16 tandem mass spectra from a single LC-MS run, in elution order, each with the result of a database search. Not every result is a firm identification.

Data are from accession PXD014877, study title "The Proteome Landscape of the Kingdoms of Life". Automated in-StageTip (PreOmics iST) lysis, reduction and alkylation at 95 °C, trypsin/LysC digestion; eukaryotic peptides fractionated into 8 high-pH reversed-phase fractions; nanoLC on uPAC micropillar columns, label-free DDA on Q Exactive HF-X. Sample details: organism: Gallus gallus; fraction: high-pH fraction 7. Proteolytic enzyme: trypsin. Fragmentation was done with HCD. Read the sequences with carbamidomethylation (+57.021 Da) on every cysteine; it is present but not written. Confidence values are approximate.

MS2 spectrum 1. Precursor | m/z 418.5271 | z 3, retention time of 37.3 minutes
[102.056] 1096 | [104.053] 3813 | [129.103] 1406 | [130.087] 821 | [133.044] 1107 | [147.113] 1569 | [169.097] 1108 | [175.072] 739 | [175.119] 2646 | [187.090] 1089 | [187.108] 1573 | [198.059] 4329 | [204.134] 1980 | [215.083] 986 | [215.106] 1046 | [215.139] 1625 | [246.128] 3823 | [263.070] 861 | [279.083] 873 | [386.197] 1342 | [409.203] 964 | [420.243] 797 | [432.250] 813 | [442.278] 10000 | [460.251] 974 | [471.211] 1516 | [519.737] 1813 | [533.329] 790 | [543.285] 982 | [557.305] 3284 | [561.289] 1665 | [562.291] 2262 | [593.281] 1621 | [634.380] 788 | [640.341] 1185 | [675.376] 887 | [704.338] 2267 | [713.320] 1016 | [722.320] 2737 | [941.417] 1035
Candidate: VDPPMGEEGGHK selected as M+1 [high]
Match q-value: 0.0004
Protein's organism: Gallus gallus
Ions assigned: imm(M) 104.053; y10²⁺ 519.737; a2 187.108; y1 147.113; y9²⁺ 471.211; y1-H2O 129.103; imm(E) 102.056; b2 215.106; y9 941.417; y7 713.320; b4 409.203; y1-NH3 130.087

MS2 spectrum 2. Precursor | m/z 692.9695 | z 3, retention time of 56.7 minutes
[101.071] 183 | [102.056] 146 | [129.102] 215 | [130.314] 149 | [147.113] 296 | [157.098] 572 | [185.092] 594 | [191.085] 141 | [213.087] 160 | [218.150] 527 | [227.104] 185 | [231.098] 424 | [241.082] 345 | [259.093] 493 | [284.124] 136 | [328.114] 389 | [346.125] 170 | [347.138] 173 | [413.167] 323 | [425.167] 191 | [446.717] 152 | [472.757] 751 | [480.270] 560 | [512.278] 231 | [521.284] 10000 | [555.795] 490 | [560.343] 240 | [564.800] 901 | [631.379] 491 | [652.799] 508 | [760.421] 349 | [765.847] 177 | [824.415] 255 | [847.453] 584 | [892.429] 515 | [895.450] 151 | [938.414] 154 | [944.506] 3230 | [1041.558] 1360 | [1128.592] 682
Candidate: SMQAEPEPGEEPEADPHAR [high]
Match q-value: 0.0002
Termini: one end was not made by the enzyme
Ions assigned: y4 480.270; y8 892.429; y12²⁺ 652.799; imm(Q) 101.071; y14²⁺ 765.847; b3 347.138; y8²⁺ 446.717; imm(E) 102.056; a2 191.085

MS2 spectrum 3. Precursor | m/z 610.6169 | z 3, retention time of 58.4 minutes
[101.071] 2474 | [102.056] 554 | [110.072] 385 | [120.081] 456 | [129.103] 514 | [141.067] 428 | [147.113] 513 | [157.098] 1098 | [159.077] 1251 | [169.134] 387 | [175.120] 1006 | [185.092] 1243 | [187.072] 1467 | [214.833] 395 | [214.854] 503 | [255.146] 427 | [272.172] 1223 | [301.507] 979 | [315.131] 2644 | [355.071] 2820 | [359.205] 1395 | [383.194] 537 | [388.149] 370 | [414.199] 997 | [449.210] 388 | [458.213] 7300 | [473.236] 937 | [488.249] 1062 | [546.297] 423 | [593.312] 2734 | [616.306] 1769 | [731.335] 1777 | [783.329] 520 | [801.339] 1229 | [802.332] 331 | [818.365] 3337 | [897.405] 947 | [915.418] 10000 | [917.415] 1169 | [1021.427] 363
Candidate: GEQVSQN[Deamidated]GLPSDQESPR selected as M+1 [high]
Protein's organism: Gallus gallus
Ions assigned: y8 915.418; y8²⁺ 458.213; y7 818.365; b3 315.131; imm(Q) 101.071; y6 731.335; y5 616.306; b2 187.072; y3 359.205; a2 159.077; internal-PS 185.092; b8 801.339; y2 272.172; internal-PS-CO 157.098; y4 488.249; y1 175.120; b4 414.199; b9-NH3 897.405; imm(E) 102.056; internal-N[Deamidated]GLP 383.194; b8-H2O 783.329; y2-NH3 255.146; y8-H2O²⁺ 449.210; internal-SQN[Deamidated]G 388.149

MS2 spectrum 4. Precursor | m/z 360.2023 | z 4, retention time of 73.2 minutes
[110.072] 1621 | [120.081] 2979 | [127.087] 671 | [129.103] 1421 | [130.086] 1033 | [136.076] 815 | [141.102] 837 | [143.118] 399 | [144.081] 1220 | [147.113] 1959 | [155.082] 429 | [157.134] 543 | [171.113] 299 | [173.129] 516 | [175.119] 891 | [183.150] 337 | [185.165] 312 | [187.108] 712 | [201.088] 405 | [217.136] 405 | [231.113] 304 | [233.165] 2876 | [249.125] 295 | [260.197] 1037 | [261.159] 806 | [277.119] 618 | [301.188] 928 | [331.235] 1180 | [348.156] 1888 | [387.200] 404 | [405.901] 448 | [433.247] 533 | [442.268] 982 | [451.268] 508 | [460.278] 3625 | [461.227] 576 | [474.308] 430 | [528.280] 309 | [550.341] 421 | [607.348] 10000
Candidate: not identified

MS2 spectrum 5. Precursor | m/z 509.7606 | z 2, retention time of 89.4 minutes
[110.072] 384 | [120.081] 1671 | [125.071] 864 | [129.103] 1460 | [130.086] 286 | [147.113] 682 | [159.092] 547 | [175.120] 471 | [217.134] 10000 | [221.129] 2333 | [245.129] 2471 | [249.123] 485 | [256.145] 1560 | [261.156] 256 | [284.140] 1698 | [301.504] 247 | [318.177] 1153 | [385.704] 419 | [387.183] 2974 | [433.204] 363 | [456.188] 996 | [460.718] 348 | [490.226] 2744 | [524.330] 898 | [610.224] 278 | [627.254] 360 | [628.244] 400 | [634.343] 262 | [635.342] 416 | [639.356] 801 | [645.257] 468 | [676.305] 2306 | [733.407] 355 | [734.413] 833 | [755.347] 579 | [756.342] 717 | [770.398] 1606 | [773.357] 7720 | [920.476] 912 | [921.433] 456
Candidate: TFMDHVLR [moderate]
Ions assigned: a2 221.129; imm(F) 120.081; y6 770.398; y4 524.330; y5 639.356; b2 249.123; y1 175.120; y6²⁺ 385.704; imm(H) 110.072

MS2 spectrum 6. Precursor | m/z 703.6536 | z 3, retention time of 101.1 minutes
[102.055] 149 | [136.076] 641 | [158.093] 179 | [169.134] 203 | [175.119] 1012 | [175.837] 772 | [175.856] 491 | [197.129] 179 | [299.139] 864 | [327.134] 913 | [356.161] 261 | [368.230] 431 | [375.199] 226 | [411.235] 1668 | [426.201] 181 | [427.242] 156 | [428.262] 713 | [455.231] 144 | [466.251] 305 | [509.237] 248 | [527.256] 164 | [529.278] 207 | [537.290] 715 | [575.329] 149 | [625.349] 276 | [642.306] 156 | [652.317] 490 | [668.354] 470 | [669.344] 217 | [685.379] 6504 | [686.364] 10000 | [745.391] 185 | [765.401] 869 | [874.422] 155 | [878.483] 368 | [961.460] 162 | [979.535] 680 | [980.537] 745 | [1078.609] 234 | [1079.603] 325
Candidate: TPISNEVEM[Oxidation]ESEEQIAER selected as M+2 [high]
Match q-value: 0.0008
Ions assigned: y1 175.119; y3 375.199; y6 745.391; y1-NH3 158.093; y8 961.460; b6 642.306; y7 874.422; imm(E) 102.055

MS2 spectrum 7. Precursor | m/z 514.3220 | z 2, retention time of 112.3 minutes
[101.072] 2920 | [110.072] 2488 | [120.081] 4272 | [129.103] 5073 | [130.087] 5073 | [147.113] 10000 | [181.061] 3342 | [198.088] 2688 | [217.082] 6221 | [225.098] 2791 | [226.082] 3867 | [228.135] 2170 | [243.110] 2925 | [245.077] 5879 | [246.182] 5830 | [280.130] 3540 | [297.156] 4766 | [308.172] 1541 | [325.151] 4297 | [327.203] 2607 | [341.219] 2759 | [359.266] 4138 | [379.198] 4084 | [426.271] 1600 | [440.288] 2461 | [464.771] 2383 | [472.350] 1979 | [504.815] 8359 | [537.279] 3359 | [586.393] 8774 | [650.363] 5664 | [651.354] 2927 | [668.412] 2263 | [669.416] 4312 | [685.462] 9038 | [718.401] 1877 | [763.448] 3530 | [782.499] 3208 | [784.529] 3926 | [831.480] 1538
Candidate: QNVVNILVK selected as M+1 [very high]
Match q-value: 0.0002
Protein's organism: Gallus gallus
Ions assigned: y1 147.113; y6 685.462; y5 586.393; parent-H2O²⁺ 504.815; y2 246.182; b6-H2O 650.363; y1-H2O 129.103; y1-NH3 130.087; b3-NH3 325.151; y3 359.266; y7 784.529; b2-NH3 226.082; b7-H2O 763.448; b5-H2O 537.279; b2 243.110; a1 101.072; b2-H2O 225.098; internal-NIL 341.219; internal-VNI 327.203; internal-VNIL 440.288; internal-NI 228.135; y4 472.350; internal-VVNI 426.271

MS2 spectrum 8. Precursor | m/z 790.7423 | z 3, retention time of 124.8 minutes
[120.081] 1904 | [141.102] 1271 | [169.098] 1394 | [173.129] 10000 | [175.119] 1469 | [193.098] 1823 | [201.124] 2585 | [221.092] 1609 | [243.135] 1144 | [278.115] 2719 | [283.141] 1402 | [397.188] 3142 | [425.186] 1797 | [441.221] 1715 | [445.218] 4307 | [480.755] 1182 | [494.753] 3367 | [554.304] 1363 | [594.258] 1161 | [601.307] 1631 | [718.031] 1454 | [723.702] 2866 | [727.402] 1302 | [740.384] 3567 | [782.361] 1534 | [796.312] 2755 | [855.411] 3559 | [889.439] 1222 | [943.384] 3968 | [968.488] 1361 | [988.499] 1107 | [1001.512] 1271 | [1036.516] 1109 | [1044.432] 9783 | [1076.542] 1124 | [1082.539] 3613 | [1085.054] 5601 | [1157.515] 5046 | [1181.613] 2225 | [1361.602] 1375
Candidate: SLPANVNHQQVVNIDWIHER selected as M+1 [very high]
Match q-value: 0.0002
Protein's organism: Gallus gallus
Ions assigned: a2 173.129; y18²⁺ 1085.054; y8 1082.539; y5 740.384; y6 855.411; y18³⁺ 723.702; b2 201.124; y9 1181.613; y3 441.221; y1 175.119; internal-PAN 283.141; y4 554.304; y7 968.488; y18-NH3²⁺ 1076.542

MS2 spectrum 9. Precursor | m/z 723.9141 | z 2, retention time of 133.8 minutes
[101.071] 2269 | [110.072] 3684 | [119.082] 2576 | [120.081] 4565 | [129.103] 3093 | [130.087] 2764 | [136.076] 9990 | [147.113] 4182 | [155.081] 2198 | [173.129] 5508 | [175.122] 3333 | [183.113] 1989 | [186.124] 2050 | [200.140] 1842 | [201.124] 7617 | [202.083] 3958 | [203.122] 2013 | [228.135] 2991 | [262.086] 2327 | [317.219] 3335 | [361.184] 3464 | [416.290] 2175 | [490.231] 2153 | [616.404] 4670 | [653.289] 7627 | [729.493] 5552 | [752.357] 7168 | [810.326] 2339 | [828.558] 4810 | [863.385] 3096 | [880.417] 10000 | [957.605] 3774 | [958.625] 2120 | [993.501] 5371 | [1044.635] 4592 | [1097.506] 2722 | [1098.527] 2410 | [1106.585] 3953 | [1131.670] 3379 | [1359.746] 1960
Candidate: LSNSSEVISLVAVK selected as M+1 [very high]
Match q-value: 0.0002
Ions assigned: b2 201.124; y7 729.493; a2 173.129; y8 828.558; y6 616.404; y10 1044.635; y1 147.113; y9 957.605; y11 1131.670; y3 317.219; y1-H2O 129.103; y1-NH3 130.087; y4 416.290; b2-H2O 183.113

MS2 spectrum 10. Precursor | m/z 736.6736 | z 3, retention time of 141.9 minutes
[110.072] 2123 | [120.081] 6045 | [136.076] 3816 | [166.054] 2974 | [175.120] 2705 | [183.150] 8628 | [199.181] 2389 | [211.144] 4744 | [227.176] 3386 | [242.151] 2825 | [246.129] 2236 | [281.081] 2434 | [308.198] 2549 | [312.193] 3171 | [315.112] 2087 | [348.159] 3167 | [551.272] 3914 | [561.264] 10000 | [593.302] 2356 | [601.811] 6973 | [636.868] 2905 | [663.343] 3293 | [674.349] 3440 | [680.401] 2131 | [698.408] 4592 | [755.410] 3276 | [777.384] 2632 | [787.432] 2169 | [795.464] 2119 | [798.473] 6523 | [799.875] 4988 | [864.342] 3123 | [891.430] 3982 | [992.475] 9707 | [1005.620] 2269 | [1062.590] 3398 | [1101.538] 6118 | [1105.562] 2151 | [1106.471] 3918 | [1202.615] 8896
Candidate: YGHAACFGLQ[Deamidated]PGCLLPDSSR selected as M+1 [high]
Protein's organism: Gallus gallus
Ions assigned: y5 561.264; y10 1101.538; imm(F) 120.081; b10 1106.471; y10²⁺ 551.272; imm(Y) 136.076; y6 674.349; b8 864.342; y1 175.120; y7 787.432; imm(H) 110.072; internal-PGC 315.112

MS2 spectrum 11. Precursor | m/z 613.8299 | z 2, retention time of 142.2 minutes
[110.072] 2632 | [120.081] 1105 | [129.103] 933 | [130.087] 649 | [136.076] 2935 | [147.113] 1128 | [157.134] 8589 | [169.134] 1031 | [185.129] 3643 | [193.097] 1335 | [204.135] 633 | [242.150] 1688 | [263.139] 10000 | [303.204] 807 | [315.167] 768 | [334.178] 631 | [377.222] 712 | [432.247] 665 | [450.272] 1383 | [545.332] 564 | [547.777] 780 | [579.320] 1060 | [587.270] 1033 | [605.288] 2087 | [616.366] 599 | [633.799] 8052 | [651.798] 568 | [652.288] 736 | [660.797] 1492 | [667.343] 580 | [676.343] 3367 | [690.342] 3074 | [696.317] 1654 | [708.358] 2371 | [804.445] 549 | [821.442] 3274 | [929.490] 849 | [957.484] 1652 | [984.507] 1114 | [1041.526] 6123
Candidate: ALGYLEEFGVK selected as M+1 [very high]
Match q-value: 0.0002
Ions assigned: a2 157.134; y9 1041.526; b2 185.129; y7 821.442; y6-H2O 690.342; imm(Y) 136.076; y6 708.358; b3 242.150; y4 450.272; y1 147.113; y8 984.507; imm(F) 120.081; y5 579.320; y1-H2O 129.103; y3 303.204; y1-NH3 130.087; internal-LGY 334.178

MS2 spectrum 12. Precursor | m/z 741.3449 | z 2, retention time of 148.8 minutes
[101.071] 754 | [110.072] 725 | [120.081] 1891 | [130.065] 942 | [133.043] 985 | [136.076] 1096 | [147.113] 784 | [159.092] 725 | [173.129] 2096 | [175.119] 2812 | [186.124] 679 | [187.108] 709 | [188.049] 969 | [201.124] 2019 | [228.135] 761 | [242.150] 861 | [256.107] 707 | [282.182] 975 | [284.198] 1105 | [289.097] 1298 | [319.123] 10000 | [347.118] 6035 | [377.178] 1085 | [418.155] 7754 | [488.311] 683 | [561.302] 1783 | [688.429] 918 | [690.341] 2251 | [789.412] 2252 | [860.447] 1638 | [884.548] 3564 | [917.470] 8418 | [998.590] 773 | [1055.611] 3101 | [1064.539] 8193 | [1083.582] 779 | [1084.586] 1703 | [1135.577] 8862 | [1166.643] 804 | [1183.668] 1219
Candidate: CWAFGAVEAISDR [very high]
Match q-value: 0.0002
Termini: one end was not made by the enzyme
Ions assigned: a2 319.123; y11 1135.577; y9 917.470; y10 1064.539; b3 418.155; b2 347.118; y1 175.119; y7 789.412; y6 690.341; internal-IS-CO 173.129; internal-IS 201.124; imm(F) 120.081; y5 561.302; y8 860.447; y3 377.178; a1 133.043; internal-GAV 228.135; imm(W) 159.092

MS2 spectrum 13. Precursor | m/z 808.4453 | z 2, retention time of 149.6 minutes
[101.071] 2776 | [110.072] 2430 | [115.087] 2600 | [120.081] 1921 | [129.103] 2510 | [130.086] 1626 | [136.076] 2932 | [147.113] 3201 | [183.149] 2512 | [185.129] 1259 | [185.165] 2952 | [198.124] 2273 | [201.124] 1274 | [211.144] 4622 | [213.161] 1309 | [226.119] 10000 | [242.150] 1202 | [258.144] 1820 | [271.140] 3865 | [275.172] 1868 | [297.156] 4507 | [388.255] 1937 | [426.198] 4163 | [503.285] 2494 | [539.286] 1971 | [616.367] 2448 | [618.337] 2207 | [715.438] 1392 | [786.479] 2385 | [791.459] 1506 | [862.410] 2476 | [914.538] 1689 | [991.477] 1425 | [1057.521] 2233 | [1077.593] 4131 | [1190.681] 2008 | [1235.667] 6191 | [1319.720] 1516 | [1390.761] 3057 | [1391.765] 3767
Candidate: PQAELYQAVLDIQK [high]
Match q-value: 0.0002
Protein's organism: Gallus gallus
Ions assigned: b2 226.119; b3 297.156; b4 426.198; y9 1077.593; y12+i 1391.765; y1 147.113; y12 1390.761; internal-VL-CO 185.165; imm(Y) 136.076; imm(Q) 101.071; y1-H2O 129.103; y4 503.285; y5 616.367; y7 786.479; a2 198.124; y10 1190.681; b5 539.286; y3 388.255; y2 275.172; y2-NH3 258.144; y8 914.538; y1-NH3 130.086; y11 1319.720; y6 715.438; internal-VL 213.161; internal-IQ 242.150

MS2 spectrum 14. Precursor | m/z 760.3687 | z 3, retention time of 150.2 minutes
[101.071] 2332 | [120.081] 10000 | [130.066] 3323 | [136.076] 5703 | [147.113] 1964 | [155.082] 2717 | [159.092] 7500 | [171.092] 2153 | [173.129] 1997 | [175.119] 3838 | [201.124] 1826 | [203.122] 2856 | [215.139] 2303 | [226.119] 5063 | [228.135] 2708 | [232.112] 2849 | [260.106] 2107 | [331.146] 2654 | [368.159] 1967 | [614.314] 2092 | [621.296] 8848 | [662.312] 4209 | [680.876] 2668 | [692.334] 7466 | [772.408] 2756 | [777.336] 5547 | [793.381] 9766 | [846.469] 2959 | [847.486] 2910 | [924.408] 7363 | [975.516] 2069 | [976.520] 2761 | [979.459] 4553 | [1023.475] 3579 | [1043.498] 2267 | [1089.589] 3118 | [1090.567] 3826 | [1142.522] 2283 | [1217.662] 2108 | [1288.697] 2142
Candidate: VSM[Oxidation]ELGGHAPFIVFDSADVDR selected as M+1 [high]
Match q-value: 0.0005
Protein's organism: Gallus gallus
Ions assigned: imm(F) 120.081; y8 924.408; y7 777.336; y6 662.312; y1 175.119; y9 1023.475; internal-LGG 228.135; b11 1142.522

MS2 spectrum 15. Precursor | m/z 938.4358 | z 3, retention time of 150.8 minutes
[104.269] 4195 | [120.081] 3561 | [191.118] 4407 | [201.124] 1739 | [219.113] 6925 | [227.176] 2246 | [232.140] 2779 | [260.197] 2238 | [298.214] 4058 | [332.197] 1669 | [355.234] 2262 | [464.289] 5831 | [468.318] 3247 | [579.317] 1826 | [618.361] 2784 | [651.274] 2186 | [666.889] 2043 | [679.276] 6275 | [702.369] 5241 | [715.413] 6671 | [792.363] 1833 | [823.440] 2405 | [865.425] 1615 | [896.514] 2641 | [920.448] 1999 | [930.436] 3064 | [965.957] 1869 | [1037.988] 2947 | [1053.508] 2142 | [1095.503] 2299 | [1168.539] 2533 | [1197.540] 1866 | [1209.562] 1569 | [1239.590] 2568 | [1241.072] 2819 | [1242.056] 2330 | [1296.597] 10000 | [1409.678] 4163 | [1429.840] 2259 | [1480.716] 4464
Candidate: AFISGFDGSAGTAIVTEQHAAM[Oxidation]WTDGR selected as M+1 [high]
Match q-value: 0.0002
Protein's organism: Gallus gallus
Ions assigned: b2 219.113; a2 191.118; imm(F) 120.081; y17²⁺ 930.436; y20²⁺ 1037.988; y24²⁺ 1241.072; y2 232.140; y21²⁺ 1095.503; y18²⁺ 965.957; y23²⁺ 1197.540; b3 332.197

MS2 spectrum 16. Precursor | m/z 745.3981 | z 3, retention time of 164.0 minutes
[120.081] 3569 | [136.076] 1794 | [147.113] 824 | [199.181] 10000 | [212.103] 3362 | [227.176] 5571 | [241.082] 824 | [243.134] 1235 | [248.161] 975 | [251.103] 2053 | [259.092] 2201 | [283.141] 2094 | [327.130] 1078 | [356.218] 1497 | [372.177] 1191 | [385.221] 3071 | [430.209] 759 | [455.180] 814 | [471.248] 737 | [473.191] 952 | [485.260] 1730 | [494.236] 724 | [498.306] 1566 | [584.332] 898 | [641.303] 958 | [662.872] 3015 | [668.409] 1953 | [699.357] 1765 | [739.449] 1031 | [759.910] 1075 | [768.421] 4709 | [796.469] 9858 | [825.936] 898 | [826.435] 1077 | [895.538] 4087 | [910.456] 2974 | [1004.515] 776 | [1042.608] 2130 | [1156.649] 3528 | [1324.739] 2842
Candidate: LLEEVDPNPANFVGAGIIHTK [very high]
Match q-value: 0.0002
Termini: one end was not made by the enzyme
Ions assigned: a2 199.181; y8 796.469; b2 227.176; y15²⁺ 768.421; y9 895.538; imm(F) 120.081; y11 1156.649; internal-PN 212.103; y3 385.221; y13²⁺ 662.872; b8 910.456; y13 1324.739; internal-EE 259.092; y10 1042.608; internal-NPA 283.141; y6 668.409; b6 699.357; b4 485.260; y4 498.306; b3 356.218; internal-LE 243.134; internal-LEE 372.177; internal-DPN 327.130; y16²⁺+i 826.435; y15-NH3²⁺ 759.910; y7 739.449; y2 248.161; internal-PNPANF 641.303; internal-EEVD 473.191; b5 584.332; y16²⁺ 825.936; y1 147.113; internal-EE-H2O 241.082; y19²⁺ 1004.515; internal-PANF 430.209; internal-LEEV 471.248; internal-PNPAN 494.236